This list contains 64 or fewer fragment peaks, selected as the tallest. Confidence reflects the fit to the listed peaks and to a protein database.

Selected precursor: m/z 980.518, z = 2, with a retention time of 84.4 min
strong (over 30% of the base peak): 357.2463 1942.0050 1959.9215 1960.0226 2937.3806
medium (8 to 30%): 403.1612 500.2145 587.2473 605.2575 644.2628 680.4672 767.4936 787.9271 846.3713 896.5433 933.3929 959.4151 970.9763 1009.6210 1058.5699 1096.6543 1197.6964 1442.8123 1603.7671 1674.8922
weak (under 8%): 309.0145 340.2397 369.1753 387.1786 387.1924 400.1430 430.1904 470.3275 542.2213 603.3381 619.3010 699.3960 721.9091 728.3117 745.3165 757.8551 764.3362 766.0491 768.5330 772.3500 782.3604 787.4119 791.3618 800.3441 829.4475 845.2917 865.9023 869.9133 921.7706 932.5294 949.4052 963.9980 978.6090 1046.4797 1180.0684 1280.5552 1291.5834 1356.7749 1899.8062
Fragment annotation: 357.2463: y3; 369.1753: b4-H2O; 387.1924: b4; 470.3275: y4; 500.2145: b5-H2O; 587.2473: b6-H2O; 605.2575: b6; 644.2628: b7-H2O; 680.4672: y6; 721.9091: y14 2+; 745.3165: b8-H2O; 767.4936: y7; 787.4119: y15 2+; 829.4475: y16-NH3 2+; 846.3713: b9-H2O; 896.5433: y8; 933.3929: b10-H2O; 1009.6210: y9; 1046.4797: b11-H2O; 1096.6543: y10; 1197.6964: y11; 1280.5552: b13; 1442.8123: y14; 1603.7671: b16; 1674.8922: y16; 1960.0226: precursor
Top hit: DGLTMSGTTSLESPLIPLK
Assignment confidence: 99%
Alternatives: -
PTMs: none; Formula: C85H146N20O30S; Bonds covered: 12 of 18; Order not fixed by the main ion series: D1-L3, G7-T8, P14-L15, P17-K19

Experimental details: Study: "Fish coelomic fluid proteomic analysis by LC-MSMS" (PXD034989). Protease for the digest: trypsin. What were the spectra measured on? timsTOF Pro.